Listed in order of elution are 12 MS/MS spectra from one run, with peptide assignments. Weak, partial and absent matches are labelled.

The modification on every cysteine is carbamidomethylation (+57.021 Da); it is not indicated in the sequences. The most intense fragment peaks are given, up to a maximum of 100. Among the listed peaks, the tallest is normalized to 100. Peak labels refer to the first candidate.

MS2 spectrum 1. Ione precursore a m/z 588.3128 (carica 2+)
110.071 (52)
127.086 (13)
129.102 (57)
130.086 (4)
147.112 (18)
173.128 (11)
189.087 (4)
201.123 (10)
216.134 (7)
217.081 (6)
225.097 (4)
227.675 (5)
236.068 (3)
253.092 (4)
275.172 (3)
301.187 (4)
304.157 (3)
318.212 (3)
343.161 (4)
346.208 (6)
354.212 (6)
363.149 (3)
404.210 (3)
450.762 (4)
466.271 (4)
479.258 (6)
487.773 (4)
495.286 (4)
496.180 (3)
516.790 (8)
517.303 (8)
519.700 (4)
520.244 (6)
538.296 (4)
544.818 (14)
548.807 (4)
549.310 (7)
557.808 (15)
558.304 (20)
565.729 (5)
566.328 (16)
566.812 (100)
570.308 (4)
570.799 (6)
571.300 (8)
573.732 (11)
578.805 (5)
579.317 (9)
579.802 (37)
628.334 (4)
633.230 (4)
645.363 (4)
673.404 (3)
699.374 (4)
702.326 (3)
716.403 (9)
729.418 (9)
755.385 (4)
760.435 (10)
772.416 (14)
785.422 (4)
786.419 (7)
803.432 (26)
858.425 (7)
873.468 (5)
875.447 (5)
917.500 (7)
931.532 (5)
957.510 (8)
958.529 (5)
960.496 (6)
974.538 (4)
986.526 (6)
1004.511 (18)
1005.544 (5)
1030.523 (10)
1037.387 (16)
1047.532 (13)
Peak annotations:
ion	m/z
y1 +K	147.112
y2 +K(carb)	318.212
y6	772.416
y7 +T	873.468
y8 +S	960.496
y9 +S	1047.532
b2 +KS	216.134
b4 +ST	404.210
b8	858.425
y1-H2O	129.102
y1-NH3	130.086
y2-NH3	301.187
y6-NH3	755.385
a3	275.172
precursor-H2O++	579.317
precursor-NH3++	579.802
Proposed peptides:
1. KSSTPEEVK(carb)K 0.75

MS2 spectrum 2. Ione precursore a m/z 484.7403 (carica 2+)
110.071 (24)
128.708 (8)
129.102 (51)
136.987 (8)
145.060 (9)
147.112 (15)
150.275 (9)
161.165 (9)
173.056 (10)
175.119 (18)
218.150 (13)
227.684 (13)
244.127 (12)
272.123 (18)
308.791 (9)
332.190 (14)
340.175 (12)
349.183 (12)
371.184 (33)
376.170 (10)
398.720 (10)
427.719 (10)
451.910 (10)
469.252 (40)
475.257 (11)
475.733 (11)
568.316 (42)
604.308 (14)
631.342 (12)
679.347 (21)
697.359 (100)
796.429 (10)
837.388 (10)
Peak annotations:
ion	m/z
y1 +K	147.112
y2 +A	218.150
y3 +N	332.190
y4 +H	469.252
y5 +V	568.316
y6 +E	697.359
y6++	349.183
y7 +V	796.429
y7++	398.720
b2 +DG	173.056
b3 +V	272.123
b7++	376.170
y1-H2O	129.102
y6-H2O	679.347
y6-H2O++	340.175
a2	145.060
a3	244.127
precursor-H2O++	475.733
immonium H	110.071
Proposed peptides:
1. DGVEVHNAK 0.99

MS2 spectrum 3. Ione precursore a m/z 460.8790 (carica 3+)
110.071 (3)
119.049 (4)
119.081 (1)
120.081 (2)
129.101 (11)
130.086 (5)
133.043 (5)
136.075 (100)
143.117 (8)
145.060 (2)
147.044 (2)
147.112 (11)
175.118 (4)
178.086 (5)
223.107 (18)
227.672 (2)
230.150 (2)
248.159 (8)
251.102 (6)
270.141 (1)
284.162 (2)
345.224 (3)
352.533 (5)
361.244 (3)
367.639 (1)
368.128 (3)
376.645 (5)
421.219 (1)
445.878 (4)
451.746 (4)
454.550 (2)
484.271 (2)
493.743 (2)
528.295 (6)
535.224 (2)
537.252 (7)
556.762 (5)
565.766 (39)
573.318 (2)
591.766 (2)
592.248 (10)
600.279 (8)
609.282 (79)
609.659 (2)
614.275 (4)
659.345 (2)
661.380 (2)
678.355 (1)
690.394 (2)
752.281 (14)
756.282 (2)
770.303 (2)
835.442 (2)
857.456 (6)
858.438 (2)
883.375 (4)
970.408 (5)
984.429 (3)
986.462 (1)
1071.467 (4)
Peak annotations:
ion	m/z
y1 +K	147.112
y2 +T	248.159
y3 +L	361.244
y8	835.442
y9 +E(na)	986.462
y9++	493.743
y10++ +S	537.252
y11++ +G	565.766
y12++ +S	609.282
b2 +YS	251.102
y1-H2O	129.101
y1-NH3	130.086
y2-H2O	230.150
y5-NH3	573.318
y11-H2O++	556.762
y12-H2O++	600.279
a2	223.107
int. SG	145.060
immonium Y	136.075
Proposed peptides:
1. YSGSEGSTQTLTK with a sodium ion in place of a proton (+21.982 Da) (unlocalised) 0.90

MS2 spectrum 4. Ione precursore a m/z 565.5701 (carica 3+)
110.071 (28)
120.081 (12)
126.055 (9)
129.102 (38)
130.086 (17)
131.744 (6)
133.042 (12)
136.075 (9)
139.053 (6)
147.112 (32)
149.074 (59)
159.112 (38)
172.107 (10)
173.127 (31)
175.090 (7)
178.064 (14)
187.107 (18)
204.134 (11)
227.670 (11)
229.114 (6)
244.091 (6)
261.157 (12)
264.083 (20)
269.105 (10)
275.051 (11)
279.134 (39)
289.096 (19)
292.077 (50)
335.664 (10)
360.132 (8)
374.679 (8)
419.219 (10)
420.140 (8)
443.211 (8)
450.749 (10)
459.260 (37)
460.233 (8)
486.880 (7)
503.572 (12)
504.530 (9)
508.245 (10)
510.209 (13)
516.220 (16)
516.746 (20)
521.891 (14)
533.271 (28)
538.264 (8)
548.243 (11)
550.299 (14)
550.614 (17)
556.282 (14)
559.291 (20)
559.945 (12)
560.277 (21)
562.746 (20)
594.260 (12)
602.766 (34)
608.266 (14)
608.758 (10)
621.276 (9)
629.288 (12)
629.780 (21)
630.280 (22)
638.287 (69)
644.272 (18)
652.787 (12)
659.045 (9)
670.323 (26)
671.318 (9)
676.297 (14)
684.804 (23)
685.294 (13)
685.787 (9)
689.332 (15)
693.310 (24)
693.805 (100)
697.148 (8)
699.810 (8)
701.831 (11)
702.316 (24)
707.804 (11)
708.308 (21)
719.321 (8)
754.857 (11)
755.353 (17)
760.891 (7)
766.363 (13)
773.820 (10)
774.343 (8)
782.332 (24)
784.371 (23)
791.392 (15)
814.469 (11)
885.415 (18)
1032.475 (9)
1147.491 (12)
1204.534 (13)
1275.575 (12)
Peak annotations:
ion	m/z
y1 +K	147.112
y2 +G	204.134
y3 +G	261.157
y5 +GT	419.219
y6 +N	533.271
y7 +H	670.323
y7++	335.664
y8 +N	784.371
y9 +T	885.415
y9++	443.211
y10 +F	1032.475
y10++	516.746
y11 +D	1147.491
y12 +G	1204.534
y12++	602.766
y13 +A	1275.575
y13++	638.287
y14++ +Q	702.316
y15++ +C	782.332
y15+++	521.891
b2 +MC	292.077
b3 +Q	420.140
y1-H2O	129.102
y1-NH3	130.086
y2-NH3	187.107
y8-H2O	766.363
y12-NH3++	594.260
y13-H2O++	629.288
y13-NH3++	629.780
y14-H2O++	693.310
y14-NH3++	693.805
y15-NH3++	773.820
a2	264.083
int. AGD	244.091
int. CQ	289.096
int. CQA	360.132
immonium H	110.071
immonium F	120.081
immonium C(cam)	133.042
y13-NH3++ iso1	630.280
Proposed peptides:
1. MCQAGDFTNHNGTGGK 0.99

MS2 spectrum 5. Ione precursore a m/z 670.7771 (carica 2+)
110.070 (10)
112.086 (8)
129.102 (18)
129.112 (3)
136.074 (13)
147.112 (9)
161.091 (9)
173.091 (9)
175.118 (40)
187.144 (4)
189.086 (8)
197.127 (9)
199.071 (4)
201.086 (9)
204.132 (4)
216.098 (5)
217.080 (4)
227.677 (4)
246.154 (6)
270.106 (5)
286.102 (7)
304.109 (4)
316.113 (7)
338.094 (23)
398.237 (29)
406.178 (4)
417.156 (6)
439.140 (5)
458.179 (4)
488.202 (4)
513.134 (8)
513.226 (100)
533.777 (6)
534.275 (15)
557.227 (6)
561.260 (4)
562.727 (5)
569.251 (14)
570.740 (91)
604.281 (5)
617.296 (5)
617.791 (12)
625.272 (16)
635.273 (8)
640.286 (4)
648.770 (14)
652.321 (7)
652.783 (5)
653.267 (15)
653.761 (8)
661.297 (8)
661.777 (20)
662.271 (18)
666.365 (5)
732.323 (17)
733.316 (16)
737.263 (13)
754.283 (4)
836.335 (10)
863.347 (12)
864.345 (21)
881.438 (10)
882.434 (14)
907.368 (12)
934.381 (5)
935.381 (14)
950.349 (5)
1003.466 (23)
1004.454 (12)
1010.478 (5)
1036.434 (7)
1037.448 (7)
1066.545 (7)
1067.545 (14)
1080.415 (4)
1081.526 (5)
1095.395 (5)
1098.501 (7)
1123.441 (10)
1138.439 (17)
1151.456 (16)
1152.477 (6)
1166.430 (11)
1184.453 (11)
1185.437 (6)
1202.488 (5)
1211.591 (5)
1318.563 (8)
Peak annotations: -
Proposed peptides: not identified

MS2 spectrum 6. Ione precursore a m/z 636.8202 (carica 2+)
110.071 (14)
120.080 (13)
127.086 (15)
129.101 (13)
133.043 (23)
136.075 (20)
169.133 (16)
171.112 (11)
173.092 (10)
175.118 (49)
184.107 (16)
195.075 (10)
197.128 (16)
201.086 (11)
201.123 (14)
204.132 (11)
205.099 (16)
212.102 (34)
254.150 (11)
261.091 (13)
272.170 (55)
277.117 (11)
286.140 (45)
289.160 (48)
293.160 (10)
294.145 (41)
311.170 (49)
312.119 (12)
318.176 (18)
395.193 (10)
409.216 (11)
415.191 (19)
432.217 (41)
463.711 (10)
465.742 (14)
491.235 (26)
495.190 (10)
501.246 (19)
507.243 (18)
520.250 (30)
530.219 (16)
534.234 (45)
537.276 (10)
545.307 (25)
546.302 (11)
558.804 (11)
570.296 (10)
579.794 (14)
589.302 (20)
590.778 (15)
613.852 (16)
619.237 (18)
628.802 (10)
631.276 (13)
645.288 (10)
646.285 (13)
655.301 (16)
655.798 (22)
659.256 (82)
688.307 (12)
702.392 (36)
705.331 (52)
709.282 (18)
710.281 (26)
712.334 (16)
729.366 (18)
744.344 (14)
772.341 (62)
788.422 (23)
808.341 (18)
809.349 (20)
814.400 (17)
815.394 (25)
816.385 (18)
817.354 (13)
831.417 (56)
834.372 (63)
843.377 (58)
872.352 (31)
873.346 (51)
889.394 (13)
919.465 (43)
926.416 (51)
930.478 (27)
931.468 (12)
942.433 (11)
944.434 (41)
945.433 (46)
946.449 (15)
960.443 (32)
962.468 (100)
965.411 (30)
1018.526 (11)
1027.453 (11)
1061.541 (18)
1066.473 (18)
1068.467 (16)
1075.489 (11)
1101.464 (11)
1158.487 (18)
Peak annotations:
ion	m/z
y1 +R	175.118
y4 +NEK(carb)	589.302
y5 +L	702.392
y7 +ME	962.468
y8 +V	1061.541
y9++ +P	579.794
b2 +NP	212.102
b3 +V	311.170
y6-NH3	814.400
y7-NH3	945.433
b2-NH3	195.075
b3-H2O	293.160
b3-NH3	294.145
a2	184.107
int. NEK(carb)	415.191
int. PVMEL	570.296
Proposed peptides:
1. NPVMELNEK(carb)R 0.85

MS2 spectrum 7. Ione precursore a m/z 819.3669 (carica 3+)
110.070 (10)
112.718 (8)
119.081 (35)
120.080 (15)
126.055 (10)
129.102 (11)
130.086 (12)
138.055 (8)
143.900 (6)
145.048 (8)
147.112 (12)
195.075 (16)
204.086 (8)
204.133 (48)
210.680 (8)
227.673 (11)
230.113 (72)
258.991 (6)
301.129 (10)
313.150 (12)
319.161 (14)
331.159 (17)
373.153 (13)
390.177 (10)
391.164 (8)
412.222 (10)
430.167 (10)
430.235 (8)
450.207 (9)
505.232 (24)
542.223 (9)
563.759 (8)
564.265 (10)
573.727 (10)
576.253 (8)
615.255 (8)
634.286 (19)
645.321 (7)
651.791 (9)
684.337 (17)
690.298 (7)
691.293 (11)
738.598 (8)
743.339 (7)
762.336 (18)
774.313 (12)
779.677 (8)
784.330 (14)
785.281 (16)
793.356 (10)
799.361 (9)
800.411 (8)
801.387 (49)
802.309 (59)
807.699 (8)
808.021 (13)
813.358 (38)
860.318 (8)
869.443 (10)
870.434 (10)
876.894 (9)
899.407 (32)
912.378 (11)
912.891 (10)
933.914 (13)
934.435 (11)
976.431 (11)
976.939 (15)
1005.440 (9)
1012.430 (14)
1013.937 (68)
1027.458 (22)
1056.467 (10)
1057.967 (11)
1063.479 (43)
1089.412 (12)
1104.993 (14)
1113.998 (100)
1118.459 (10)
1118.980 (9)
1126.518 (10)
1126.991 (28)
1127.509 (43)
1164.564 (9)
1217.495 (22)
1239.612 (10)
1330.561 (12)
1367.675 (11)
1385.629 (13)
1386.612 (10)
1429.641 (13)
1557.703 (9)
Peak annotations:
ion	m/z
y1 +K	147.112
y2 +G	204.133
y3 +D	319.161
y4 +W	505.232
y5 +E	634.286
y6 +Q	762.336
y7 +H	899.407
y7++	450.207
y8 +Q	1027.458
y9 +V	1126.518
y9++	563.759
y10 +L	1239.612
y12 +GA	1367.675
y12++	684.337
y15++ +FTD(na)	876.894
y16++ +N	933.914
y17++ +C	1013.937
y18++ +V	1063.479
y19++ +T	1113.998
b2 +TQ	230.113
b3 +T	331.159
b4 +V	430.235
b9	1089.412
b11 +GA	1217.495
b12 +L	1330.561
b13 +V	1429.641
b14 +Q	1557.703
b17++ +HQE	976.431
b19++ +WD	1126.991
y1-H2O	129.102
y1-NH3	130.086
y17-NH3++	1005.440
y19-H2O++	1104.993
b3-H2O	313.150
b4-H2O	412.222
b19-NH3++	1118.459
precursor-H2O+++	813.358
immonium H	110.070
immonium F	120.080
y9++ iso1	564.265
b17++ iso1	976.939
Proposed peptides:
1. TQTVCNFTDGALVQHQEWDGK with a sodium ion in place of a proton (+21.982 Da); the site is not settled 0.90

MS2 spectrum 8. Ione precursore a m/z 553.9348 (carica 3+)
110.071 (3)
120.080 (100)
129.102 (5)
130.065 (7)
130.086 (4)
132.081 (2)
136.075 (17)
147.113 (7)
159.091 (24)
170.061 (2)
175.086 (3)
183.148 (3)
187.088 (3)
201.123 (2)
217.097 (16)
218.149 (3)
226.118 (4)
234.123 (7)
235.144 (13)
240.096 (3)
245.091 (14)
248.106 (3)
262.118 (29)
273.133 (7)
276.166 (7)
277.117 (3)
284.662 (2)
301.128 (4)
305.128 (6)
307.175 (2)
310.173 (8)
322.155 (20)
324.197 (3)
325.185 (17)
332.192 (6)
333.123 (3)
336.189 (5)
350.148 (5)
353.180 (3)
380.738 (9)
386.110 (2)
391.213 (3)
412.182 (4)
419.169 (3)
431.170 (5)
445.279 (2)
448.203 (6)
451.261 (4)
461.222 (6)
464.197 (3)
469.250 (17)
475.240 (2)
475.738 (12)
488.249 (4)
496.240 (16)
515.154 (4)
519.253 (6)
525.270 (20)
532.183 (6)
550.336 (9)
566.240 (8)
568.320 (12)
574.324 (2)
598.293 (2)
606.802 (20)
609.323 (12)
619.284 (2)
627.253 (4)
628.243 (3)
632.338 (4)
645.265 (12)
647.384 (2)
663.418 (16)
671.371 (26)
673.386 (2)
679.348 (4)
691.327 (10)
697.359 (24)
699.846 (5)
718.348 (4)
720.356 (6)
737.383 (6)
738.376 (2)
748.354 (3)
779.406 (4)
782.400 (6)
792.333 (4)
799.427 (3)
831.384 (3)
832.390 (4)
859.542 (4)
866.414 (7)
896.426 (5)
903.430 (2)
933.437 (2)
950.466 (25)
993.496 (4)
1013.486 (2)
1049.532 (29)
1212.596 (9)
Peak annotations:
ion	m/z
y1 +K	147.113
y2 +A	218.149
y3 +N	332.192
y4 +H	469.250
y5 +V	568.320
y5++	284.662
y6 +E	697.359
y9 +D(-h2o)GV	950.466
y9++	475.738
y10 +V	1049.532
y10++	525.270
y11 +Y	1212.596
y11++	606.802
y12++ +W	699.846
b2 +FN	262.118
y1-H2O	129.102
y1-NH3	130.086
y2-NH3	201.123
y6-H2O	679.348
y7-NH3	779.406
y9-NH3	933.437
y11-NH3++	598.293
y12-NH3++	691.327
b2-NH3	245.091
b3-NH3	431.170
a2	234.123
int. NW-CO	273.133
int. NW	301.128
int. WY-CO	322.155
int. WY	350.148
int. VD(-h2o)GV	353.180
immonium H	110.071
immonium F	120.080
immonium Y	136.075
immonium W	159.091
Proposed peptides:
1. FNWYVD(-h2o)GVEVHNAK 0.85

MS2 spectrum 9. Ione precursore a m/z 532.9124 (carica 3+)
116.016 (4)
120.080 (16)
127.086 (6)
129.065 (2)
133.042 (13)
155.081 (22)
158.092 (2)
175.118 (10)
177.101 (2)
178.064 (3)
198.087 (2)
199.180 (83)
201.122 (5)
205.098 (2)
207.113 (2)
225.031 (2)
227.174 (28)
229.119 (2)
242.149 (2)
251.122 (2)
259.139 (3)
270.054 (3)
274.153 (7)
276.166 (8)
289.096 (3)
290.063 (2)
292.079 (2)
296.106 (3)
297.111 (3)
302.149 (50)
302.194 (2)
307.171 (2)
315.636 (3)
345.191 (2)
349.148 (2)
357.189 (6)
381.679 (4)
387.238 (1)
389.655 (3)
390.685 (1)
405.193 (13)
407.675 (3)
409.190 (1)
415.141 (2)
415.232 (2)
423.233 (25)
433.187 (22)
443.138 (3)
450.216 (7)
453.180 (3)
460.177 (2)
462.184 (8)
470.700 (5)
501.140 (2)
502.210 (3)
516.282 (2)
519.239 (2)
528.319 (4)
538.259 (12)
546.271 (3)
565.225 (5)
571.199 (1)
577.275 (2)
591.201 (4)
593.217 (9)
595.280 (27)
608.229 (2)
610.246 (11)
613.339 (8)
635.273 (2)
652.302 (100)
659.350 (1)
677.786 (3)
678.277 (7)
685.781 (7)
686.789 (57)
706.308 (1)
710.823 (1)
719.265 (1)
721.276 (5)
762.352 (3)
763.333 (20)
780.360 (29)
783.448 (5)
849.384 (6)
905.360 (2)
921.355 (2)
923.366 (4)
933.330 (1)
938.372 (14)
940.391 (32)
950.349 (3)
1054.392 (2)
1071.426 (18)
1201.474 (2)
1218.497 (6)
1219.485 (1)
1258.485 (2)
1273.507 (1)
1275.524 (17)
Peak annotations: -
Proposed peptides: unidentified

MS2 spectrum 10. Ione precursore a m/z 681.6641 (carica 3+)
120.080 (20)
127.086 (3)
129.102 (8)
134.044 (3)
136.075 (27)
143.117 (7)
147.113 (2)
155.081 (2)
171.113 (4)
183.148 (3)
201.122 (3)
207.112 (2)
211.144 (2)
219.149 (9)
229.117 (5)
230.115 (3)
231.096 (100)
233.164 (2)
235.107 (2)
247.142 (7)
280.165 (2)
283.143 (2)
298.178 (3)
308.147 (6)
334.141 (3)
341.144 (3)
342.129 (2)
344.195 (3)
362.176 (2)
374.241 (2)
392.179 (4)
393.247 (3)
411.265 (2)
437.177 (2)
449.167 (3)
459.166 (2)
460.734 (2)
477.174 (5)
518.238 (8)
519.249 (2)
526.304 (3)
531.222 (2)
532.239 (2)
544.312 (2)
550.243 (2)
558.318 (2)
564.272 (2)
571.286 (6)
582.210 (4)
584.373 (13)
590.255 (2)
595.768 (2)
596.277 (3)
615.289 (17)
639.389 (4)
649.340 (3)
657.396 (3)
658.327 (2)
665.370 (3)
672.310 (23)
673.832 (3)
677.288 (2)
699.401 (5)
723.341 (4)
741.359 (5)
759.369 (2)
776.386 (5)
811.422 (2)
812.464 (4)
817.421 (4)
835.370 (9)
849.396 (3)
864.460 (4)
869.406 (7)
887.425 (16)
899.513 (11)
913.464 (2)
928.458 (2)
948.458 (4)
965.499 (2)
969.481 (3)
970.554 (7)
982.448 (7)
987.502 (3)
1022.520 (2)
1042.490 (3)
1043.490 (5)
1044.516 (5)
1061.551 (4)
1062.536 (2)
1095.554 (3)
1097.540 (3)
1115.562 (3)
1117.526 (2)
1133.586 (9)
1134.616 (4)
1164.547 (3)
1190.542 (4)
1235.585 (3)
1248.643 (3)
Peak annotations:
ion	m/z
y1 +K	147.113
y5	518.238
y6 +P	615.289
y6++	308.147
y7 +G	672.310
y8 +Y	835.370
y9 +F	982.448
b4	437.177
b8	849.396
b9 +V	948.458
b10 +L	1061.551
y1-H2O	129.102
b10-NH3	1044.516
immonium F	120.080
immonium Y	136.075
Proposed peptides:
1. FGMTPSK(carb)GVLFYGPPGCGK 0.80
2. (carb)-FGMTPSKGVLFYGPPGCGK 0.05

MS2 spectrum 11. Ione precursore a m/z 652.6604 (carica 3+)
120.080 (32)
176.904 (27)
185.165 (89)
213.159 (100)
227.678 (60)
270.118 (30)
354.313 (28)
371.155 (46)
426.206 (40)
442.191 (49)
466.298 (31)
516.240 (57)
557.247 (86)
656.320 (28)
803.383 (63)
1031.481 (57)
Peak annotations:
ion	m/z
y2 +NH	270.118
y4 +GV	426.206
y5 +M	557.247
y6 +V	656.320
y7 +F	803.383
y9 +PM	1031.481
y9++	516.240
b2 +VI	213.159
b5-H2O	466.298
a2	185.165
int. PSAD	371.155
int. PSADA	442.191
immonium F	120.080
Proposed peptides:
1. VIISAPSADAPMFVMGVNH 0.90

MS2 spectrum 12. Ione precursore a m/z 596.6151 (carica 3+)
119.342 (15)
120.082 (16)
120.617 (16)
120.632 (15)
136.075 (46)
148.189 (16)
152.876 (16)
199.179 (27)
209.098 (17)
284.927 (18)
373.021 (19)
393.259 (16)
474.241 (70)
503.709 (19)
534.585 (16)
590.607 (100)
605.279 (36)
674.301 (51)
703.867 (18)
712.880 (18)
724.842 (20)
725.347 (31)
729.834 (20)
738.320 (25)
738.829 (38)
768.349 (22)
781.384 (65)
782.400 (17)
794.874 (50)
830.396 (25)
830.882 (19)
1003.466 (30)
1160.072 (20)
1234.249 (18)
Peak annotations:
ion	m/z
y5	474.241
y6 +M	605.279
y7 +Y	768.349
y9++ +SE(na)	503.709
y12++ +DLL	674.301
y13++ +Q	738.320
y14++ +L	794.874
y15++ +A	830.396
b9-NH3	1003.466
precursor-H2O+++	590.607
immonium Y	136.075
Proposed peptides:
1. QALQDLLSEYMGNAGR, carrying a sodium ion in place of a proton (+21.982 Da) at an undetermined site 0.90

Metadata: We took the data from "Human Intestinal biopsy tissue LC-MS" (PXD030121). The sample material stems from Homo sapiens. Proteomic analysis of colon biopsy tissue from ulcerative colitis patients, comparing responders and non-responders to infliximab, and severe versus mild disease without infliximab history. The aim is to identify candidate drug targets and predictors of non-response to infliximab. Biopsy ground in liquid nitrogen, TCA/acetone precipitation, urea solubilisation, reduction/alkylation, trypsin digestion; EASY-nLC 1200 nanoflow LC, Orbitrap Exploris 480, label-free. Digestion of the proteins employed trypsin. Mass spectrometer: Orbitrap Exploris 480. Fragmentation method: HCD.